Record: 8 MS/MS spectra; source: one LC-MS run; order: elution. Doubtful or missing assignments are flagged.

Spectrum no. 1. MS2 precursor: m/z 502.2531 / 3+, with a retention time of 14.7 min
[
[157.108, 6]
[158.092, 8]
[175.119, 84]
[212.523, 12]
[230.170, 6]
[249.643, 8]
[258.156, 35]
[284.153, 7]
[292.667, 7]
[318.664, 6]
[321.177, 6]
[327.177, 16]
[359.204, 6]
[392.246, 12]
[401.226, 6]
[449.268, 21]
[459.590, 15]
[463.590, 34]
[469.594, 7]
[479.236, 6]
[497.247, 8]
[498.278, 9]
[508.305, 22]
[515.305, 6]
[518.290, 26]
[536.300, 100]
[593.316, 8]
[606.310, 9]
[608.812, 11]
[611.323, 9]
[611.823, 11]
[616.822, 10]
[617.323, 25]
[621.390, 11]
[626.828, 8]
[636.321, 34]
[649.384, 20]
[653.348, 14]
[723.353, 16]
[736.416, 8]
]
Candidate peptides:
  [+304.2071]-SGSISSS[+79.9663]PSRR, highly likely
Modifications: a TMTpro tag on the N-terminus and phosphorylation on S7; Order taken from the database: S6-S7, P8-R10
Assigned peaks: 175.119: y1, 515.305: y4, 258.156: y4++, 392.246: b1, 449.268: b2, 536.300: b3, 649.384: b4, 736.416: b5, 157.108: y1-H2O, 158.092: y1-NH3, 401.226: y3-NH3, 498.278: y4-NH3, 249.643: y4-NH3++, 292.667: y5-H3PO4++, 518.290: b3-H2O, 508.305: a3, 621.390: a4, 469.594: precursor-H3PO4+++

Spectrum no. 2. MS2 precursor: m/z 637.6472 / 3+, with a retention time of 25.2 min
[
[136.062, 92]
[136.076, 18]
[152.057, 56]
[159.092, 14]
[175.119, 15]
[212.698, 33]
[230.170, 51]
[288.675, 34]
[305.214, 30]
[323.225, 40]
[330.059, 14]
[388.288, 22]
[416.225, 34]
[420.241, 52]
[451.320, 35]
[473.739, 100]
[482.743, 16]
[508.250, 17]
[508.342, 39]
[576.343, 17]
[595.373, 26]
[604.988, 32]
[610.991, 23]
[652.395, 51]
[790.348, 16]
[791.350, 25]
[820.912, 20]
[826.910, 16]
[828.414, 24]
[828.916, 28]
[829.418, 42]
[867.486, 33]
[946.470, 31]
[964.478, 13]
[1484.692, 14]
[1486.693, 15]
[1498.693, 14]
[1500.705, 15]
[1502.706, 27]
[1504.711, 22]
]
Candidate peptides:
  [+304.2071]-DRWS[+79.9663]DSQGSGK[+304.2071], almost certain
Modifications: a TMTpro tag on the N-terminus, phosphorylation on S4 and a TMTpro tag on K11; Order taken from the database: W3-D5, S6-Q7
Assigned peaks: 451.320: y1, 508.342: y2, 595.373: y3, 652.395: y4, 867.486: y6, 420.241: b1, 576.343: b2, 288.675: b2++, 416.225: b4-H3PO4++, 946.470: b5-H3PO4, 473.739: b5-H3PO4++, 604.988: precursor-H3PO4+++, 159.092: W immonium, 305.214: tag ion

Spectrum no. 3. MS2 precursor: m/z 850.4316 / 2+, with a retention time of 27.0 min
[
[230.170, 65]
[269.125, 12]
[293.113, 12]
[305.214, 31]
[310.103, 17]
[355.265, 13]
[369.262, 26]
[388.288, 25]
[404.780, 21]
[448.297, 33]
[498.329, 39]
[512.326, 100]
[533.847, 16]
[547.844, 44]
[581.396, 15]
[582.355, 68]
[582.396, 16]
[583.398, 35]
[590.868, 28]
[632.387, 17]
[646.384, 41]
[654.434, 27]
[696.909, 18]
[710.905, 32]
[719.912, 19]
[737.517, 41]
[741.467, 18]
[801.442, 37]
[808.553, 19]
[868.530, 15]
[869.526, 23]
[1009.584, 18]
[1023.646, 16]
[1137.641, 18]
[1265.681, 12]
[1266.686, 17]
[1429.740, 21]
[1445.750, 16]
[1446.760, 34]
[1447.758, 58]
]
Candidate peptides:
  [+304.2071]-K[+304.2071]ASQAS[+79.9663]QEY, almost certain
Modifications: a TMTpro tag on the N-terminus, a TMTpro tag on K1 and phosphorylation on S6; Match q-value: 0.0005; Order taken from the database: S3-Q4, S6-Y9
Assigned peaks: 737.517: b1, 808.553: b2, 1023.646: b4, 512.326: b4++, 547.844: b5++, 293.113: y2-H2O, 582.355: b6-H3PO4++, 646.384: b7-H3PO4++, 710.905: b8-H3PO4++, 801.442: precursor-H3PO4++, 305.214: tag ion

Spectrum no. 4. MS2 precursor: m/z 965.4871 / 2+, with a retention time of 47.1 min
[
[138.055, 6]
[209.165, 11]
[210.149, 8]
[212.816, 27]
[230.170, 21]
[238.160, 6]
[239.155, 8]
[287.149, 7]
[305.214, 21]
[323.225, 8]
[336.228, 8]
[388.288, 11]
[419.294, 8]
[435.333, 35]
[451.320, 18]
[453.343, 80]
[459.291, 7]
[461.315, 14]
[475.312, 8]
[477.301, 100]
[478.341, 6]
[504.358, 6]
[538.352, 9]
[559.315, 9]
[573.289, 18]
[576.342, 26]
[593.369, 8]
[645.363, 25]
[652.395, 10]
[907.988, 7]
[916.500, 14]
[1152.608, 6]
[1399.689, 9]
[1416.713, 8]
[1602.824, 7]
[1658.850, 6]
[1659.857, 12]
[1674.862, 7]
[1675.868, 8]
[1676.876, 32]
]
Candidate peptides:
  [+304.2071]-RDS[+79.9663]WSYVNSK[+304.2071], about even
  [+304.2071]-RDSWS[+79.9663]YVNSK[+304.2071], less likely
  [+304.2071]-RDSWSY[+79.9663]VNSK[+304.2071], less likely
The fragments leave the site open.
Assigned peaks (first sequence): 451.320: y1, 538.352: y2, 652.395: y3, 461.315: b1, 576.342: b2, 559.315: b2-NH3, 645.363: b3-H3PO4, 916.500: precursor-H3PO4++, 305.214: tag ion

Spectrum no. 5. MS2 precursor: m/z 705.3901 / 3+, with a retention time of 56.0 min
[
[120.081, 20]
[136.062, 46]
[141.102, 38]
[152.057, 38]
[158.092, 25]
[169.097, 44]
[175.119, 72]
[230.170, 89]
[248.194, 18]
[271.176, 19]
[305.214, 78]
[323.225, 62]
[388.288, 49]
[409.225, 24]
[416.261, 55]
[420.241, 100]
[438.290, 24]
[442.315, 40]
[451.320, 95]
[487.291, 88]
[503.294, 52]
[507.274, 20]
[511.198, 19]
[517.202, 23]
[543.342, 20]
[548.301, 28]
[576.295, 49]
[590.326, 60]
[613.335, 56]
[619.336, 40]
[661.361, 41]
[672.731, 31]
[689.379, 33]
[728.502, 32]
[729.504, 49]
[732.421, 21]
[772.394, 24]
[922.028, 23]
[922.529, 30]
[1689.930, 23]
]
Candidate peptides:
  [+304.2071]-DSS[+79.9663]LLESDK[+304.2071]K[+304.2071], highly likely
Modifications: a TMTpro tag on the N-terminus, phosphorylation on S3, a TMTpro tag on K9 and a TMTpro tag on K10; Order taken from the database: S3-E6, S7-D8
Assigned peaks: 451.320: y1, 442.315: y2++, 543.342: y4++, 420.241: b1, 507.274: b2, 576.295: b3-H3PO4, 689.379: b4-H3PO4, 672.731: precursor-H3PO4+++, 305.214: tag ion

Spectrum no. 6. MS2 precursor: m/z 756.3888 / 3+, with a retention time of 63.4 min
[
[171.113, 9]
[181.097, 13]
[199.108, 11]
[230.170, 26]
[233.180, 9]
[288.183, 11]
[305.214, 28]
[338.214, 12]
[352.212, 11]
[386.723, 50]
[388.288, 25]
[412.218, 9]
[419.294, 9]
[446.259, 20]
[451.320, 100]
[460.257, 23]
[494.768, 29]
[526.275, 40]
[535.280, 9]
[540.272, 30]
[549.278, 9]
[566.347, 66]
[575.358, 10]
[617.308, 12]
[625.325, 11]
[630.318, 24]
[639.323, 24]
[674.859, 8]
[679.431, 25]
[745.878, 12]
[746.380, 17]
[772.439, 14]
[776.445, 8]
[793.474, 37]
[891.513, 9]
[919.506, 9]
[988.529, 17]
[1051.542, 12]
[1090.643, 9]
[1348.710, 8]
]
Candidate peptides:
  [+304.2071]-RNQS[+79.9663]FC[+57.0215]PTVNLDK[+304.2071], almost certain
Modifications: a TMTpro tag on the N-terminus, phosphorylation on S4, carbamidomethylation on C6 and a TMTpro tag on K13; Order taken from the database: R1-N2, S4-C6, P7-V9
Assigned peaks: 451.320: y1, 566.347: y2, 679.431: y3, 793.474: y4, 1090.643: y7, 575.358: b2, 288.183: b2++, 352.212: b3++, 776.445: y4-NH3, 772.439: b4-H3PO4, 386.723: b4-H3PO4++, 919.506: b5-H3PO4, 460.257: b5-H3PO4++, 540.272: b6-H3PO4++, 639.323: b8-H3PO4++, 745.878: b10-H3PO4++, 171.113: int(PT-CO), 181.097: int(PT-H2O), 199.108: int(PT), 412.218: int(PTVN), 305.214: tag ion, 746.380: b10-H3PO4++ iso1

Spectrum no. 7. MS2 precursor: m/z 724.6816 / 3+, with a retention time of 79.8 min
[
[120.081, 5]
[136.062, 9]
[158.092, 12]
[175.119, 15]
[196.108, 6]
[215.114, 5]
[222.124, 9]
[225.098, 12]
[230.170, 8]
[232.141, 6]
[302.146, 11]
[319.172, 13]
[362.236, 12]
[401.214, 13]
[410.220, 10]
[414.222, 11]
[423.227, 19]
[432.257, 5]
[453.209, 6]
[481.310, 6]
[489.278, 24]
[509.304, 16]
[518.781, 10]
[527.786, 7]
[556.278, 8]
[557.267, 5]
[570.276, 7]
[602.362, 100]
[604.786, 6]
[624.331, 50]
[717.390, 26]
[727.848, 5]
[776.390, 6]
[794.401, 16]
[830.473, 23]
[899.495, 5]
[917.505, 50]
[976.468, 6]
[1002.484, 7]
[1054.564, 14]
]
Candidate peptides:
  [+304.2071]-GFDTS[+79.9663]PEHSLDLGISGR, highly likely
  [+304.2071]-GFDT[+79.9663]SPEHSLDLGISGR, less likely
The fragments leave the site open.
Modifications: a TMTpro tag on the N-terminus and phosphorylation on S5; Order taken from the database: T4-E7
Assigned peaks (first sequence): 175.119: y1, 232.141: y2, 319.172: y3, 432.257: y4, 489.278: y5, 602.362: y6, 717.390: y7, 830.473: y8, 917.505: y9, 1054.564: y10, 527.786: y10++, 362.236: b1, 509.304: b2, 624.331: b3, 158.092: y1-NH3, 215.114: y2-NH3, 302.146: y3-NH3, 899.495: y9-H2O, 518.781: y10-H2O++, 794.401: b5-H3PO4, 481.310: a2, 225.098: int(HS), 453.209: int(HSLD), 120.081: F immonium

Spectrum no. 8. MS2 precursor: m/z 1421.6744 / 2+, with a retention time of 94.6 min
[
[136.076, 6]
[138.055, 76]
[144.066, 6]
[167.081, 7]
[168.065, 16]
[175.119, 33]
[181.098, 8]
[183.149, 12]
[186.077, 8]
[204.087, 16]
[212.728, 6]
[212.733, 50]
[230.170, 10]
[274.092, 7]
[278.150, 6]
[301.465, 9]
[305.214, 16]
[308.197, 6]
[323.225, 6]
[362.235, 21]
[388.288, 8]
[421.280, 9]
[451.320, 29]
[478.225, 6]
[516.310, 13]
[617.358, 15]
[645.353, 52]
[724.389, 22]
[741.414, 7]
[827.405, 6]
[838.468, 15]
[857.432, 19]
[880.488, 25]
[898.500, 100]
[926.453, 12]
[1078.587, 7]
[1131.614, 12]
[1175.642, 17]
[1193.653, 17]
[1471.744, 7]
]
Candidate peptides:
  [+304.2071]-GPGEPDS[+79.9663]PTPLHPPT[+79.9663]PPILSTDR, more likely than not
  [+304.2071]-GPGEPDSPT[+79.9663]PLHPPT[+79.9663]PPILSTDR, less likely
The fragments leave the site open.
Assigned peaks (first sequence): 175.119: y1, 478.225: y4, 898.500: y8, 362.235: b1, 516.310: b3, 645.353: b4, 857.432: b6, 880.488: y8-H2O, 1078.587: y10-H3PO4, 1175.642: y11-H3PO4, 724.389: b5-H2O, 926.453: b7-H3PO4, 1471.744: b12-H3PO4, 617.358: a4, 308.197: int(PPI), 421.280: int(PPIL), 305.214: tag ion

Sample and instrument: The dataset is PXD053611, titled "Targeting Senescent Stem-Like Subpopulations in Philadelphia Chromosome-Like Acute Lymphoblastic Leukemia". Biological source: Mus musculus. Experimental condition: run type: fraction series; material: leukemia cells from xenograft; health: CRLF2-rearranged Ph-like B-cell acute lymphoblastic leukemia; treatment: ruxolitinib in vivo; extract: TiO2 phosphopeptide enrichment; mixed channels: ruxolitinib 0, 3, 7, 28, 56 days in two xenograft models; fraction: 2. The proteins were cleaved with trypsin. Instrument: Q Exactive HF; fragmentation: HCD.